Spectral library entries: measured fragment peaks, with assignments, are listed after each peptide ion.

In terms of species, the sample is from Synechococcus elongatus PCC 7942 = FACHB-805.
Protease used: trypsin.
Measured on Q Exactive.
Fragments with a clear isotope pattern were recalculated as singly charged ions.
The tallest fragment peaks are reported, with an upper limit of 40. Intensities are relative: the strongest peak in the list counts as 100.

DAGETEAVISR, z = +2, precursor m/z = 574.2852
110.072	11	?
115.051	4	?
120.081	3	?
123.081	4	?
129.066	4	?
129.103	8	?
130.086	7	?
136.075	6	?
141.065	4	?
142.148	3	?
143.117	4	?
147.113	6	?
159.076	37	a2
169.134	9	?
173.127	3	?
175.119	25	y1
183.149	6	?
187.071	34	b2
197.129	4	?
208.747	3	?
210.025	100	?
211.010	21	?
211.145	3	?
212.022	12	?
231.097	8	?
244.093	10	b3
246.155	5	?
262.151	9	y2
375.237	6	y3
420.595	4	?
453.885	21	?
463.424	5	?
545.340	12	y5
548.312	4	?
644.384	5	?
674.379	7	y6
675.383	7	?
767.904	5	?
775.428	15	y7
1098.552	6	?
How sure: confident, 99%

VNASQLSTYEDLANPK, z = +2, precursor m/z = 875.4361
116.984	11	?
130.065	12	?
136.076	42	Y immonium
141.102	17	?
144.703	14	?
147.113	18	y1
151.842	11	?
169.097	21	?
186.087	20	internal NA
197.092	23	b2-NH3
204.503	13	?
214.119	100	b2
244.166	53	y2
281.722	19	?
285.156	29	b3
358.209	18	y3
372.192	29	b4
549.204	21	?
765.130	21	?
977.882	22	?
1137.537	35	y10
1191.439	24	?
1250.612	32	?
1369.410	24	?
How sure: confident, 99%

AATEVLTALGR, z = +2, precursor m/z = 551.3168
115.075	6	?
115.087	21	a2
131.070	5	?
143.082	23	b2
155.082	5	internal AT-H2O
158.092	6	y1-NH3
169.086	5	?
171.113	5	internal LG
173.092	7	internal AT
175.119	12	y1
199.108	8	?
203.103	17	internal TE-CO
213.087	16	internal TE-H2O
226.119	22	b3-H2O
231.098	38	internal TE
232.140	11	y2
244.129	18	b3
258.156	8	?
269.139	6	?
279.120	11	?
284.127	8	?
293.136	8	?
295.115	12	?
311.146	5	?
312.156	6	internal TEV-H2O
320.885	7	?
327.167	5	?
330.167	9	internal TEV
345.225	11	y3
355.161	23	b4-H2O
373.171	11	b4
414.872	5	?
416.262	23	y4
454.229	11	b5-H2O
517.310	67	y5
630.394	100	y6
685.365	6	?
729.462	60	y7
858.507	24	y8
959.552	19	y9
How sure: confident, 99%